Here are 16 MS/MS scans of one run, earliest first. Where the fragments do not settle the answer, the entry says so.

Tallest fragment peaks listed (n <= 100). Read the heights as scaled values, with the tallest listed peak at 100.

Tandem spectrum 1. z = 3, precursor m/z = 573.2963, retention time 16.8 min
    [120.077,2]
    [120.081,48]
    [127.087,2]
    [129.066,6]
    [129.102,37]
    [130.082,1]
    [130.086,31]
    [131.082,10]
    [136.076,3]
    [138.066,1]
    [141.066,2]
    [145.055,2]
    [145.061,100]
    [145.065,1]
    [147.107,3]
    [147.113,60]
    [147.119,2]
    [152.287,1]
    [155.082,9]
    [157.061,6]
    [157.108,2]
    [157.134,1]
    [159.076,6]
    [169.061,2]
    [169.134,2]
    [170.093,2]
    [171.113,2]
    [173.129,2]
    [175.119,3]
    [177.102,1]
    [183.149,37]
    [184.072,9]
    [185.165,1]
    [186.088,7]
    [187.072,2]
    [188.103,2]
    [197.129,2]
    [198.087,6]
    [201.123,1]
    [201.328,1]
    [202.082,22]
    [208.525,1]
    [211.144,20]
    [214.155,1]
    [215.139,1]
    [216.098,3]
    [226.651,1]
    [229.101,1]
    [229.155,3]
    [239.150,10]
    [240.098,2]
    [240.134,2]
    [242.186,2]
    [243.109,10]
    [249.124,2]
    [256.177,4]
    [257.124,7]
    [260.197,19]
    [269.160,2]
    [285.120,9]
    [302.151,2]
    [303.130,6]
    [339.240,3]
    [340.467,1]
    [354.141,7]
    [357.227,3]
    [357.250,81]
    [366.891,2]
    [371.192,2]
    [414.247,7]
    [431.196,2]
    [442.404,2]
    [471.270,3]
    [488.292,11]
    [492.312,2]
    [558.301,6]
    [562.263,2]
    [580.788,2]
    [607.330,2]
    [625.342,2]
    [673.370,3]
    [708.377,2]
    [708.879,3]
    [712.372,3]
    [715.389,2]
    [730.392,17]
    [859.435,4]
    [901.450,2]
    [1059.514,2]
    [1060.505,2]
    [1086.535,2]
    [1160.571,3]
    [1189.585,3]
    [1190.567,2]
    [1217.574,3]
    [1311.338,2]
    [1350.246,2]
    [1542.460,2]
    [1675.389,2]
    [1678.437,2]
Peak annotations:
147.113	y(1) +K
260.197	y(2) +L
357.250	y(3) +P
488.292	y(4) +M
673.370	y(6) +GQ
730.392	y(7) +G
1160.571	y(11)
580.788	y(11)^2
708.377	y(13)^2 +VR
145.061	b(2) +SG
202.082	b(3) +G
303.130	b(4) +T
558.301	b(6) +VR
712.372	b(8) +PG
859.435	b(9) +F
129.102	y(1)-18
130.086	y(1)-17
242.186	y(2)-18
339.240	y(3)-18
184.072	b(3)-18
285.120	b(4)-18
127.087	int(PG-28)
131.082	int(GT-28)
141.066	int(GT-18)
155.082	int(PG)
159.076	int(GT)
169.061	int(EG-18)
173.129	int(TV-28)
183.149	int(PL-28)
186.088	int(GQ)
187.072	int(EG)
198.087	int(GGT-18)
201.123	int(TV)
211.144	int(PL)
216.098	int(GGT)
229.101	int(MP)
243.109	int(GGQ)
256.177	int(VR)
302.151	int(PGF)
357.227	int(TVR)
414.247	int(GTVR)
431.196	int(PGFE)
120.081	Imm-F
708.879	y(13)^2 iso1
Sequences that fit:
#1 SGGTVRPGFEGGQMPLK	very high, 99%
Calculated monoisotopic mass: 1716.8617 Da
Intensity explained: 82%
Protein: Large ribosomal subunit protein uL15 (rplO, A0A191W6K4)

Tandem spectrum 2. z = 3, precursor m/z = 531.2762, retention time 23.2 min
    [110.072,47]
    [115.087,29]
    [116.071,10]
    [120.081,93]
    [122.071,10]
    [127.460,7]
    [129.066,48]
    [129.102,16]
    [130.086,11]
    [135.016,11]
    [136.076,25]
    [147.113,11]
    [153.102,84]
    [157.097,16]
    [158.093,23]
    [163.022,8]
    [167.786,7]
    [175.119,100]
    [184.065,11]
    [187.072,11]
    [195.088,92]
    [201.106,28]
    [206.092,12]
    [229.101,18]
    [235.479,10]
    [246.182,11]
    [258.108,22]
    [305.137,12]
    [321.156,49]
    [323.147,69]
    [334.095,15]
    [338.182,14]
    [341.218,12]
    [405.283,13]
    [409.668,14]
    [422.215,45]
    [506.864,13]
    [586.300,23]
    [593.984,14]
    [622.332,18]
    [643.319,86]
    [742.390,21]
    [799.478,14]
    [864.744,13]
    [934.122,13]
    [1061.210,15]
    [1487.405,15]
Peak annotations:
175.119	y(1) +R
338.182	y(2) +Y
586.300	y(4) +TF
643.319	y(5) +G
742.390	y(6) +V
195.088	b(2) +GH
323.147	b(3) +Q
422.215	b(4) +V
622.332	b(6) +LS
158.093	y(1)-17
321.156	y(2)-17
305.137	b(3)-18
129.102	int(VG-28)
157.097	int(VG)
201.106	int(PM-28)
229.101	int(PM)
341.218	int(QVL)
110.072	Imm-H
120.081	Imm-F
136.076	Imm-Y
Sequences that fit:
#1 GHQVLSPMVGTFYR	very high, 99%
Calculated monoisotopic mass: 1590.7977 Da
Intensity explained: 64%

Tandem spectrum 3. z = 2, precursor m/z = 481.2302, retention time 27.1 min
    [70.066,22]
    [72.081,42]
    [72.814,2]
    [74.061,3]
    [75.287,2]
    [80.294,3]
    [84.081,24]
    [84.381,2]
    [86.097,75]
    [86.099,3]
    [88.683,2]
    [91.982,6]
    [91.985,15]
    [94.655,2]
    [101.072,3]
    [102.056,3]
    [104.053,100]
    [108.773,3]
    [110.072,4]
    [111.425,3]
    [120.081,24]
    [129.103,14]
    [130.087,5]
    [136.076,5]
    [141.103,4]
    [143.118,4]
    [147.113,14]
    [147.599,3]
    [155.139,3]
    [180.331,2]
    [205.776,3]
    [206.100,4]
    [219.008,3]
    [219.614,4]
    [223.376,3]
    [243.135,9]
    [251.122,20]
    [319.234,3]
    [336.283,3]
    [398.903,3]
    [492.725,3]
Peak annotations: no ion series assigned
Sequences that fit: not identified

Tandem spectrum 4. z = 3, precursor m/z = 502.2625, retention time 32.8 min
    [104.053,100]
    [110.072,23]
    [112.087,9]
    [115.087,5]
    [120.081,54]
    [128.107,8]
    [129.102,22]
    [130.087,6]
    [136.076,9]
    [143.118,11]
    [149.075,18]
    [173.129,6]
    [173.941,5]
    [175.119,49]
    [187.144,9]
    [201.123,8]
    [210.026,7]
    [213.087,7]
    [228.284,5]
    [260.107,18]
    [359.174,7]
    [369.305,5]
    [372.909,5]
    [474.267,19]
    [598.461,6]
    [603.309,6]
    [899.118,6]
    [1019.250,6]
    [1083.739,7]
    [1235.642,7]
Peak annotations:
175.119	y(1) +R
474.267	y(4) +GLE
603.309	y(5) +E
260.107	b(2) +MQ
359.174	b(3) +V
173.129	int(VT-28)
201.123	int(VT)
104.053	Imm-M
112.087	Imm-R-17
Sequences that fit:
#1 MQVTVETLEGLER	high, 90%
Calculated monoisotopic mass: 1503.7603 Da
Intensity explained: 49%
Protein: Trigger factor (tig, A0A191W2Z4)

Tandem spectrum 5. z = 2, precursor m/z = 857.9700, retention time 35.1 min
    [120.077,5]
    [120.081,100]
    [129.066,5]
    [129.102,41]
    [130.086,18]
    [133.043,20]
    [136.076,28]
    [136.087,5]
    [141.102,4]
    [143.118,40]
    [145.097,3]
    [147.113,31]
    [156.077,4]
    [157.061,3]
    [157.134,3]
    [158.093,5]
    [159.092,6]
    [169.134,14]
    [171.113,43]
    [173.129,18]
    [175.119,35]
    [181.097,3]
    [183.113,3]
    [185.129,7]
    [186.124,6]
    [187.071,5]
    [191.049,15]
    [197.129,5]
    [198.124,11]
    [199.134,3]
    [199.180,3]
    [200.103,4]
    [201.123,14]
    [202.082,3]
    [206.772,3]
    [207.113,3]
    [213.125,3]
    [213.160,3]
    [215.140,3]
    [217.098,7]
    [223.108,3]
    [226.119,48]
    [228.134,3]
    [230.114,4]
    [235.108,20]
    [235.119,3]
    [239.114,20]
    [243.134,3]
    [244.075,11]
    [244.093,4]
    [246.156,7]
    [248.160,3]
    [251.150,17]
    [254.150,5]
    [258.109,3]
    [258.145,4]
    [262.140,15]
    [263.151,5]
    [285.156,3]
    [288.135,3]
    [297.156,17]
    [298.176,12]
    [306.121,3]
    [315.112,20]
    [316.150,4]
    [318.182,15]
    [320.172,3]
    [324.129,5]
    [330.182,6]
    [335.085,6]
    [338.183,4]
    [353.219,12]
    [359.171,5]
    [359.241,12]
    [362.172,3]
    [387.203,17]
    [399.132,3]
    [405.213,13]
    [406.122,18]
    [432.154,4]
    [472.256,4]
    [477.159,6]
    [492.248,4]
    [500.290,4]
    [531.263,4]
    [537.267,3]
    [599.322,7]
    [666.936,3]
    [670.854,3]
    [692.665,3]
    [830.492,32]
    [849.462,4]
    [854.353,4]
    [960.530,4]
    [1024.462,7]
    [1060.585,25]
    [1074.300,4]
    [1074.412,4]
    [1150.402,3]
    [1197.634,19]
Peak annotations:
175.119	y(1) +R
246.156	y(2) +A
359.241	y(3) +I
830.492	y(7)
1060.585	y(9) +TE
1197.634	y(10) +H
599.322	y(10)^2
171.113	b(2) +AV
318.182	b(3) +F
405.213	b(4) +S
158.093	y(1)-17
387.203	b(4)-18
500.290	b(5)-18
143.118	a(2)
849.462	parent-17^2
320.172	int(SLH-18)
338.183	int(SLH)
359.171	int(PFN)
472.256	int(PFNI)
120.081	Imm-F
Sequences that fit:
#1 AVFSLHTEPFNIIAR	very high, 99%
Calculated monoisotopic mass: 1713.9202 Da
Intensity explained: 38%

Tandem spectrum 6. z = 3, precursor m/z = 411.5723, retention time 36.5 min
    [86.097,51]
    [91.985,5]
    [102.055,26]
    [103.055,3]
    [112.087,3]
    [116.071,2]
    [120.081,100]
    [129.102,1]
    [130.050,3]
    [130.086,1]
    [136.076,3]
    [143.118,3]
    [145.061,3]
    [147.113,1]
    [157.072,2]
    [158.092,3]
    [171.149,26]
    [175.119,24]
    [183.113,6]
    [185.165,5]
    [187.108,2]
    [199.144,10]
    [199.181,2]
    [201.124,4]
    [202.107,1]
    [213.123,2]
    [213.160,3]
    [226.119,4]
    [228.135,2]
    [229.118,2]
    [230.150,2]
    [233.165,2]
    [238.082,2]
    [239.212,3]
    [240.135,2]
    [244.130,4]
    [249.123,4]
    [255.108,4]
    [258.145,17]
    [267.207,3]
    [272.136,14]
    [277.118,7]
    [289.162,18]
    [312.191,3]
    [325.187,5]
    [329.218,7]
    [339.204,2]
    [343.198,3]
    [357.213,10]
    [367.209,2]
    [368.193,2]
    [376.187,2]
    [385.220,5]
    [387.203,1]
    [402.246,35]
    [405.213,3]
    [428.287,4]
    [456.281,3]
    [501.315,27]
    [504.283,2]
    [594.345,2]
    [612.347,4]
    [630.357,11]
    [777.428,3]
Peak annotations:
175.119	y(1) +R
289.162	y(2) +N
402.246	y(3) +L
501.315	y(4) +V
630.357	y(5) +E
777.428	y(6) +F
199.144	b(2) +VV
343.198	b(4) +SG
456.281	b(5) +L
158.092	y(1)-17
272.136	y(2)-17
385.220	y(3)-17
612.347	y(5)-18
325.187	b(4)-18
171.149	a(2)
428.287	a(5)
145.061	int(SG)
185.165	int(VL-28)
187.108	int(VS)
201.124	int(EV-28)
213.160	int(VL)
226.119	int(VSG-18)
228.135	int(LN)
229.118	int(EV)
240.135	int(SGL-18)
244.130	int(VSG)
249.123	int(FE-28)
258.145	int(SGL)
277.118	int(FE)
357.213	int(VSGL)
376.187	int(FEV)
405.213	int(SGLF)
86.097	Imm-L/I
102.055	Imm-E
112.087	Imm-R-17
120.081	Imm-F
Sequences that fit:
#1 VVSGLFEVLNR	very high, 99%
Calculated monoisotopic mass: 1231.6925 Da
Intensity explained: 86%

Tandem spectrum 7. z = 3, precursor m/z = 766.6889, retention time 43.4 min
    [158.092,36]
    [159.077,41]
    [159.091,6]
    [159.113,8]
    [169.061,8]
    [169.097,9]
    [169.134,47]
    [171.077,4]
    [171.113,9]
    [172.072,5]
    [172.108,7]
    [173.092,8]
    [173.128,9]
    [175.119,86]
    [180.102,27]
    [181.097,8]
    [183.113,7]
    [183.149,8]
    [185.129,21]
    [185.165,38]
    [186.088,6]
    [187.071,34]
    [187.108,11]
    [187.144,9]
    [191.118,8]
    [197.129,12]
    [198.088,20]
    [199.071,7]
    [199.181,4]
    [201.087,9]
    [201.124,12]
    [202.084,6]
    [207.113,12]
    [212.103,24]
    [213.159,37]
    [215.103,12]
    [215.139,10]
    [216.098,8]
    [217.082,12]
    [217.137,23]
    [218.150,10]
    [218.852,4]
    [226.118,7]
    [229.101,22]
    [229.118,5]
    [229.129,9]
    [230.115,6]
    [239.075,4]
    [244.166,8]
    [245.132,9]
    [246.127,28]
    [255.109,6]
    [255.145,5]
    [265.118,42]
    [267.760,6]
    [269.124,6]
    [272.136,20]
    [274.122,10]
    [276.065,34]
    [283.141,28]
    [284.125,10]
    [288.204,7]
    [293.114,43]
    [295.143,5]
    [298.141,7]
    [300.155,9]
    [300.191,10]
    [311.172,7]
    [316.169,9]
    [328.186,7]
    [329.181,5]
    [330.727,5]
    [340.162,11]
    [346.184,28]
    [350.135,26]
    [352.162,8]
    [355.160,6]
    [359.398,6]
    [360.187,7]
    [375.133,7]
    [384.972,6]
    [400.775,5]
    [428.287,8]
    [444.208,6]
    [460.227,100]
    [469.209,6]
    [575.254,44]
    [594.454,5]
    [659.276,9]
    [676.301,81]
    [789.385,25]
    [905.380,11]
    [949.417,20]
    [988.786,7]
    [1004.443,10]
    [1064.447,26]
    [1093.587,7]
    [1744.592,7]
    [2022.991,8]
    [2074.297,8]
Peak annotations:
175.119	y(1) +R
346.184	y(3) +GN
460.227	y(4) +N
575.254	y(5) +D
676.301	y(6) +T
789.385	y(7) +L
949.417	y(8) +C[+57.0215]
1064.447	y(9) +D
293.114	b(2) +YE
350.135	b(3) +G
158.092	y(1)-17
272.136	y(2)-17
659.276	y(6)-17
905.380	b(10)-18
1004.443	b(11)-18
265.118	a(2)
186.088	int(GGA)
198.088	int(GAS-18)
212.103	int(GPG)
216.098	int(GAS)
269.124	int(GPGG)
283.141	int(PGGA)
300.191	int(SVI)
328.186	int(IVD)
375.133	int(VDC[+57.0215])
444.208	int(LTDN)
Sequences that fit:
#1 YEGFGPGGASVIVDC[+57.0215]LTDNGNR	high, 90%
Calculated monoisotopic mass: 2297.0383 Da
Intensity explained: 47%

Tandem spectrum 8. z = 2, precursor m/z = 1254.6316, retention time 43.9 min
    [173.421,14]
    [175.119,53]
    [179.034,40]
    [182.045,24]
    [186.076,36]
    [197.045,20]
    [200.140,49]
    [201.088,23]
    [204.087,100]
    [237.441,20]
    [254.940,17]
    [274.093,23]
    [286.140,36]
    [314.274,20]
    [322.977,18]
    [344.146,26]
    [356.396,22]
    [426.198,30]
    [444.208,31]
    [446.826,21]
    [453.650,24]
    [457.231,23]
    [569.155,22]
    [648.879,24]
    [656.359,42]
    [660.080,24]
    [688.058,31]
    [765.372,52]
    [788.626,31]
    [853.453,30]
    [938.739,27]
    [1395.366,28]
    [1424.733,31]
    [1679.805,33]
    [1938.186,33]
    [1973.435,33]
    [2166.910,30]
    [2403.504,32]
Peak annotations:
175.119	y(1) +R
765.372	y(6)
200.140	b(2) +AK
444.208	b(4) +ED
656.359	b(6) +VI
426.198	b(4)-18
344.146	int(EDV)
457.231	int(EDVI)
Sequences that fit:
#1 AKEDVIEMQGTVLDTLPNTMFR	low, 60%
#2 anything else	low, 40%

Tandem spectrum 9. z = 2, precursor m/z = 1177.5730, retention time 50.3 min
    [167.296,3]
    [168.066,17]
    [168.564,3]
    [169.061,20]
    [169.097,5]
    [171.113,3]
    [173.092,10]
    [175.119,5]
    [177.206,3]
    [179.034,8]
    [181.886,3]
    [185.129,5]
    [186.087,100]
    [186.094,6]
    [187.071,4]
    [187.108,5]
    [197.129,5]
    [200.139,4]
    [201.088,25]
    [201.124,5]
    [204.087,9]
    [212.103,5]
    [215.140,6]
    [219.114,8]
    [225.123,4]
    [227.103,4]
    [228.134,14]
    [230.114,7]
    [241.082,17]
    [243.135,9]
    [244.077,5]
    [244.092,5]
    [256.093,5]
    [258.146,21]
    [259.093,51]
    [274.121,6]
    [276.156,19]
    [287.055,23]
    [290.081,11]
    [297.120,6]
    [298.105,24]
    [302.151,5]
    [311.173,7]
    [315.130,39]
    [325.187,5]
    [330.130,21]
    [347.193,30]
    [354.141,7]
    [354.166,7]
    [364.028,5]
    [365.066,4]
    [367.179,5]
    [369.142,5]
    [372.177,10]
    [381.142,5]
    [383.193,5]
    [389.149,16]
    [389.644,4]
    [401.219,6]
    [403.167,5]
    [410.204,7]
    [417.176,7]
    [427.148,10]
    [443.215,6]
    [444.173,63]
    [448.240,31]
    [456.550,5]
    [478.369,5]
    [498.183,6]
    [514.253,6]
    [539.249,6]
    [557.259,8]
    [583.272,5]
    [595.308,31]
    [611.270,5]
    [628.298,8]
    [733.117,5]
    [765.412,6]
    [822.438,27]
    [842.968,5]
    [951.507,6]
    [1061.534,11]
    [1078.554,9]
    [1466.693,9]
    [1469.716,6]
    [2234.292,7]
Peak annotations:
276.156	y(2) +EK
347.193	y(3) +A
448.240	y(4) +T
595.308	y(5) +F
765.412	y(7) +GI
822.438	y(8) +G
1078.554	y(10) +QQ
1466.693	y(13) +C[+57.0215]EV
186.087	b(2) +NA
315.130	b(3) +E
444.173	b(4) +E
557.259	b(5) +I
628.298	b(6) +A
258.146	y(2)-18
1061.534	y(10)-17
169.061	b(2)-17
297.120	b(3)-18
298.105	b(3)-17
427.148	b(4)-17
539.249	b(5)-18
611.270	b(6)-17
171.113	int(GI)
173.092	int(TA)
185.129	int(IA)
200.139	int(VQ-28)
201.088	int(AE)
215.140	int(EI-28)
219.114	int(AF)
225.123	int(EI-18)
228.134	int(VQ)
241.082	int(EE-18)
243.135	int(EI)
259.093	int(EE)
274.121	int(LC[+57.0215])
290.081	int(C[+57.0215]E)
330.130	int(AEE)
354.166	int(EEI-18)
372.177	int(EEI)
389.149	int(C[+57.0215]EV)
403.167	int(LC[+57.0215]E)
443.215	int(AEEI)
Sequences that fit:
#1 NAEEIAFLC[+57.0215]EVQQGGIFTAEK	very high, 99%
Calculated monoisotopic mass: 2353.1260 Da
Intensity explained: 73%
Protein: Protein-export protein SecB (secB, A0A191W6Q2)

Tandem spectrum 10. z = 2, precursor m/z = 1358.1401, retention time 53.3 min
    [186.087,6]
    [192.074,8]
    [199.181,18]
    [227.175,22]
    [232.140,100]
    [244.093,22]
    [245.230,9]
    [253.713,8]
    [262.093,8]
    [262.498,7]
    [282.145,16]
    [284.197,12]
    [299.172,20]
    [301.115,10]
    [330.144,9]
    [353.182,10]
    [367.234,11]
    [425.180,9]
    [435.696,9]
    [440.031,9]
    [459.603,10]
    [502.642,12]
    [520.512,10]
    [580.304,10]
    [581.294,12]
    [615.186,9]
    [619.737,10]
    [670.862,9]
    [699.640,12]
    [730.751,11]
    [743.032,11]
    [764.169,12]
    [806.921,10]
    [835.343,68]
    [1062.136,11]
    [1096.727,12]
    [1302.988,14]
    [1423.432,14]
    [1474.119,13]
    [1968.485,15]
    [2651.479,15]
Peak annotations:
232.140	y(2) +GR
835.343	y(7)
227.175	b(2) +LL
330.144	y(3)-17
580.304	b(6)-18
581.294	b(6)-17
199.181	a(2)
284.197	int(IAV)
299.172	int(QGI)
301.115	int(DQG)
Sequences that fit:
#1 LLADQGIAVTEVSDYTGFPEMMDGR	low, 60%
#2 anything else	low, 40%

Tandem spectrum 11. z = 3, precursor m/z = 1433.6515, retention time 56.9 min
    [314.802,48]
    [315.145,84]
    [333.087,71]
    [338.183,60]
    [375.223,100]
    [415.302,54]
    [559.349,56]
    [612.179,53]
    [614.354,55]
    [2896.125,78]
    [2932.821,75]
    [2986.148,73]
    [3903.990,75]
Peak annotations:
375.223	y(3) +IDK
559.349	y(5) +AI
315.145	b(3) +AGW
333.087	int(C[+57.0215]GD)
Sequences that fit:
#1 AGWC[+57.0215]GDYNEASSFLTLMVSNNTTGGLHYQSAEYDAIIDK	low, 60%
#2 anything else	low, 40%

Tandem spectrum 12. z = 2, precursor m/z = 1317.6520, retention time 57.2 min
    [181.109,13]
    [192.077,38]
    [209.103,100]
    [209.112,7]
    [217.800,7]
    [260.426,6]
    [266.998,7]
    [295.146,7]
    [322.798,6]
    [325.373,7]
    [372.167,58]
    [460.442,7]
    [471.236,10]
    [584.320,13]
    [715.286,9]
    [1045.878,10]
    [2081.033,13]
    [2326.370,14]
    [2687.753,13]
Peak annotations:
209.103	b(2) +AH
372.167	b(3) +Y
471.236	b(4) +V
584.320	b(5) +L
181.109	a(2)
Sequences that fit:
#1 AHYVLMNVEADQAVIDELETAFR	low, 60%
#2 anything else	low, 40%

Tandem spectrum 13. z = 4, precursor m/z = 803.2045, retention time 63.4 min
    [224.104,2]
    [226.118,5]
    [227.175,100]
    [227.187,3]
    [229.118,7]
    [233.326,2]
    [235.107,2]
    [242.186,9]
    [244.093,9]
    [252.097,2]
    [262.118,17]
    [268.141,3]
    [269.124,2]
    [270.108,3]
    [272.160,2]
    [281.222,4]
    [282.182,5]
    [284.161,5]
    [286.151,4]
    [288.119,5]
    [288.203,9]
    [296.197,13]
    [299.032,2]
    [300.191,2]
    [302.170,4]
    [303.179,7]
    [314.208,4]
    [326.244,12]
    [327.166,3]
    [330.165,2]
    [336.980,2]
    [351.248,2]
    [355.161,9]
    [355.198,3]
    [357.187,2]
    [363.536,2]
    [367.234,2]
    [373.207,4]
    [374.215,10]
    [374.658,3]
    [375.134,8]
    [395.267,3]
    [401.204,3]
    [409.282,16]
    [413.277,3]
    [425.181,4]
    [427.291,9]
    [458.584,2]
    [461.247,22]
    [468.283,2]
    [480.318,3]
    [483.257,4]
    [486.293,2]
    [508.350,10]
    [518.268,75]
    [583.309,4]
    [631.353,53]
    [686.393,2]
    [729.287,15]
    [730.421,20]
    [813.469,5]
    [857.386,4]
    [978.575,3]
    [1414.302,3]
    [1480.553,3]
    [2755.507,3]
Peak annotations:
303.179	y(2) +QR
374.215	y(3) +A
461.247	y(4) +S
518.268	y(5) +G
631.353	y(6) +I
730.421	y(7) +V
227.175	b(2) +IL
326.244	b(3) +V
427.291	b(4) +T
813.469	b(8)
286.151	y(2)-17
357.187	y(3)-17
409.282	b(4)-18
508.350	b(5)-18
226.118	int(PAG)
229.118	int(DL)
242.186	int(LK)
244.093	int(GAD)
270.108	int(ATD-18)
272.160	int(TVA)
282.182	int(VTV-18)
284.161	int(STL-18)
288.119	int(ATD)
296.197	int(LVT-18)
300.191	int(VTV)
302.170	int(STL)
314.208	int(LVT)
330.165	int(TDL)
355.161	int(PAGE)
373.207	int(TVAT)
375.134	int(GEMG)
401.204	int(ATDL)
413.277	int(LVTV)
Sequences that fit:
#1 ILVTVATDLLASTLLKPAGEMGADVVIGSAQR	high, 90%
Calculated monoisotopic mass: 3208.7741 Da
Intensity explained: 78%
Protein: Glycine dehydrogenase (decarboxylating) (gcvP, A0AAW4AYF6)

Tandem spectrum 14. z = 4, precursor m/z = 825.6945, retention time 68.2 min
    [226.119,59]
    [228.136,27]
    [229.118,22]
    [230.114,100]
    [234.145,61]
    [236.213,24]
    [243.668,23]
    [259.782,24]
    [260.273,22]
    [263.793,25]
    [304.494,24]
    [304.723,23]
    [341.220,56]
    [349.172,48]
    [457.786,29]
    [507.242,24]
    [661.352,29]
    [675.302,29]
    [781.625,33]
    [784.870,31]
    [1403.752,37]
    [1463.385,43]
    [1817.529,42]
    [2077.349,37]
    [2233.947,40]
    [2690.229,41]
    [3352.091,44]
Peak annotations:
234.145	y(2) +SK
349.172	y(3) +D
661.352	y(6) +NVV
341.220	b(3) +IVQ
Sequences that fit:
#1 IVQIIGAVVDVEFPQGEVPSVYDALNVVDSK	low, 60%
#2 anything else	low, 40%

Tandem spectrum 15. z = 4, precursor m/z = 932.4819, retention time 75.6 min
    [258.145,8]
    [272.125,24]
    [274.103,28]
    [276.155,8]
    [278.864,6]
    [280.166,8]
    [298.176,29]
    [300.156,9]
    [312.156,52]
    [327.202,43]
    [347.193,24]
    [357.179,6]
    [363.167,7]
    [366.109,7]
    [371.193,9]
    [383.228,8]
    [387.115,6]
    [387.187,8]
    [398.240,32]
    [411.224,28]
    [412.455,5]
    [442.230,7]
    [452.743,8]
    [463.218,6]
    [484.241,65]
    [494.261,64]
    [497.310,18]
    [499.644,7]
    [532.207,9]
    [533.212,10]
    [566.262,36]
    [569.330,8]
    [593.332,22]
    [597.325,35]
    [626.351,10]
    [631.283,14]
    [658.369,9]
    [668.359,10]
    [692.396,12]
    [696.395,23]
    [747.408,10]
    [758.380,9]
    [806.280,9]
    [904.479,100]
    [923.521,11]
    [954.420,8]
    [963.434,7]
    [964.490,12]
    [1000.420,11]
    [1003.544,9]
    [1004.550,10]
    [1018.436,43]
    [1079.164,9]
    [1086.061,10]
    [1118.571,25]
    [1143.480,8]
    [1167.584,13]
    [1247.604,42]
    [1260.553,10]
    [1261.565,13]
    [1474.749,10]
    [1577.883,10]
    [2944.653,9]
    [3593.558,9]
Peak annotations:
276.155	y(2) +EK
347.193	y(3) +A
494.261	y(4) +F
593.332	y(5) +V
692.396	y(6) +V
904.479	y(8) +PD
452.743	y(8)^2
1003.544	y(9) +V
1118.571	y(10) +D
1247.604	y(11) +E
1474.749	y(13) +NI
1018.436	b(11)
1260.553	b(13) +IE
258.145	y(2)-18
1000.420	b(11)-18
274.103	int(SDA)
280.166	int(PLS-18)
298.176	int(PLS)
300.156	int(GEI)
312.156	int(DVP)
327.202	int(IVN)
357.179	int(NIE)
371.193	int(GAIE)
387.187	int(LSGE)
411.224	int(VPDV)
484.241	int(PLSGE)
597.325	int(PLSGEI)
1004.550	y(9) iso1
1261.565	b(13) iso1
Sequences that fit:
#1 LVSDDSSDAGAIEIIAPLSGEIVNIEDVPDVVFAEK	high, 90%
Calculated monoisotopic mass: 3725.8775 Da
Intensity explained: 65%
Protein: PTS system glucose-specific EIIA component (crr, A0A191W2J5)

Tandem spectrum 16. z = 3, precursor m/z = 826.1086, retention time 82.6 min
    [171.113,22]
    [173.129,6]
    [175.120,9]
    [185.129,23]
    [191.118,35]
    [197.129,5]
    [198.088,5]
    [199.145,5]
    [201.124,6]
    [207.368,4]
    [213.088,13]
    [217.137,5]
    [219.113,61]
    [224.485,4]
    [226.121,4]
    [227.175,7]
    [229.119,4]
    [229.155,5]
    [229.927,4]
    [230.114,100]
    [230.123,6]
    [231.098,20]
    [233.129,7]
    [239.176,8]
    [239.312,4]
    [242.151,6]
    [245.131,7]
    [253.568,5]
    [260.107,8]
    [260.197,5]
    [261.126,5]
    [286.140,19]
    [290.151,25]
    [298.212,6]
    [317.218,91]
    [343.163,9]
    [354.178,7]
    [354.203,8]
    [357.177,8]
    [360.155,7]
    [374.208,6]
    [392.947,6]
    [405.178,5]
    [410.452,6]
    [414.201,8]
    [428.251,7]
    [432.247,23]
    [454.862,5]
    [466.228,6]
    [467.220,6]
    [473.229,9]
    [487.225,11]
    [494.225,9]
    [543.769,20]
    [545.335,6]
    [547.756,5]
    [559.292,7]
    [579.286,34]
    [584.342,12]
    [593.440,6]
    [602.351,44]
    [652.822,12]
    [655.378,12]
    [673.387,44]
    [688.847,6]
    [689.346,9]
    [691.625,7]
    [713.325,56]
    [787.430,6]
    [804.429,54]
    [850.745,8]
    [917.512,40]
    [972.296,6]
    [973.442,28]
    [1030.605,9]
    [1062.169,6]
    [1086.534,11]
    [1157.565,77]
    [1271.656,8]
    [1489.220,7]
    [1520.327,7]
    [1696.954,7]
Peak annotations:
260.197	y(2) +IK
317.218	y(3) +G
432.247	y(4) +D
545.335	y(5) +L
602.351	y(6) +G
673.387	y(7) +A
804.429	y(8) +M
917.512	y(9) +L
1030.605	y(10) +L
245.131	b(2) +FP
360.155	b(3) +D
713.325	b(7)
973.442	b(9) +PY
1086.534	b(10) +L
1157.565	b(11) +A
584.342	y(6)-18
655.378	y(7)-18
217.137	a(2)
171.113	int(GL)
185.129	int(LA)
191.118	int(AF-28)
201.124	int(LD-28)
213.088	int(PD)
219.113	int(AF)
227.175	int(LL)
229.119	int(LD)
233.129	int(PY-28)
242.151	int(AGL)
260.107	int(MAG)
261.126	int(PY)
286.140	int(GLD)
290.151	int(AFA)
298.212	int(ALL)
343.163	int(GLDG)
354.178	int(PAAN)
357.177	int(AGLD)
374.208	int(PYL)
Sequences that fit:
#1 FPDPAANPYLAFAALLMAGLDGIK	very high, 99%
Calculated monoisotopic mass: 2475.2872 Da
Intensity explained: 65%

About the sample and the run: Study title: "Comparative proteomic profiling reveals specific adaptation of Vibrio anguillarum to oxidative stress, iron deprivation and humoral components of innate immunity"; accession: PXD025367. Sample origin: Vibrio anguillarum. The peptides come from proteins digested with trypsin. Instrument = Q Exactive; fragmentation = HCD.